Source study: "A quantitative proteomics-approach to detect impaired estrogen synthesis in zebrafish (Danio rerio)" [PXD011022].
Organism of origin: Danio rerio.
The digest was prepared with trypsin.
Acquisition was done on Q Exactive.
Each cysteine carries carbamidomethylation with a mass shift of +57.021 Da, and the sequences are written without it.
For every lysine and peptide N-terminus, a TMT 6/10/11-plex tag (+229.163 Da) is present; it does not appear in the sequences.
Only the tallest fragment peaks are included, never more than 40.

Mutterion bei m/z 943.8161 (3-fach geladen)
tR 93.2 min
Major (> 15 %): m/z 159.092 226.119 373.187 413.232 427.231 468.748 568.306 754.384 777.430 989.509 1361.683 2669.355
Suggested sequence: GHSGWVTQIATTPQFPDMILSASR
Conf.: 0.90
PTMs: only the fixed ones
Cleavages seen: 6 of 23
Source protein: Small ribosomal subunit protein RACK1 (gnb2l1, O42248)
Organism: Danio rerio
Precursor neutral mass: 2828.426 Da
Stretches of unproven order: G1-G4, T7-T12, P13-F15, P16-D17, M18-R24
Fragment annotation:
ion	m/z
y7	777.430
y9	989.509
y12	1361.683
b4	568.306
b5	754.384
b6++	427.231
b7-H2O++	468.748
int. PQ	226.119
int. PQF	373.187
immonium W	159.092